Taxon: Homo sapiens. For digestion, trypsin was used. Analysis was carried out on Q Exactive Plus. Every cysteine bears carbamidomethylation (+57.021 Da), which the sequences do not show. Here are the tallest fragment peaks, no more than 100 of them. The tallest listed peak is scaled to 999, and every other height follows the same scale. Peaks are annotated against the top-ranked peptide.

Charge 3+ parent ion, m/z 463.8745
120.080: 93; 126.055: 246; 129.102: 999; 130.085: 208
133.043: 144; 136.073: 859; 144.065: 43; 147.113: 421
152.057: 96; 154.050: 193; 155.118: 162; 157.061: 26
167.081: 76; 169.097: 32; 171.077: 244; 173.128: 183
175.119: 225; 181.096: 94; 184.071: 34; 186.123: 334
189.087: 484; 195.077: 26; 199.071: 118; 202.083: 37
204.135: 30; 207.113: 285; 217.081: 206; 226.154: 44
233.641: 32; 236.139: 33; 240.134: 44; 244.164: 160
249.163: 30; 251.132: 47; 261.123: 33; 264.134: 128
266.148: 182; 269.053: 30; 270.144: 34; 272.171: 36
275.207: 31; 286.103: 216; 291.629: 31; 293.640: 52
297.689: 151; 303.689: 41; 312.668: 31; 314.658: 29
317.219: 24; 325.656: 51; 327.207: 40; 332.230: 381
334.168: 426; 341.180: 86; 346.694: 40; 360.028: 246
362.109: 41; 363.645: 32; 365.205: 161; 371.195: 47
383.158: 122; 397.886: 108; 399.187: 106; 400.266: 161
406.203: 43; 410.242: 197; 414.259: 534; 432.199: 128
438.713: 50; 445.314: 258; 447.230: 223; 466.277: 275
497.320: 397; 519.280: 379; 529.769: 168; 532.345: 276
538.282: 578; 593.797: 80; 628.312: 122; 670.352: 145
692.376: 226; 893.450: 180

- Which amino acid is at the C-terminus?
  That is lysine (K).

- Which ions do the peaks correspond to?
  129.102 [y1-H2O], 130.085 [y1-NH3], 133.043 [C(cam) immonium], 147.113 [y1], 189.087 [a2], 199.071 [b2-H2O], 217.081 [b2], 275.207 [y2], 286.103 [b3-H3PO4], 332.230 [y3], 346.694 [y6 2+], 399.187 [b4-H3PO4], 438.713 [y8-NH3 2+], 445.314 [y4], 447.230 [y8 2+], 532.345 [y5], 538.282 [y10-H3PO4 2+], 692.376 [y6], 893.450 [y8]

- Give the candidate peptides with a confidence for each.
  SES(ph)LSNCSIGKK
Probability: 0.99

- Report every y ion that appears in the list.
  y1, y2, y3, y4, y5, y6 and y8.

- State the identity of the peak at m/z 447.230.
  The identity of the m/z 447.230 peak is y8 2+: the last 8 residues (SNCSIGKK), charge 2+.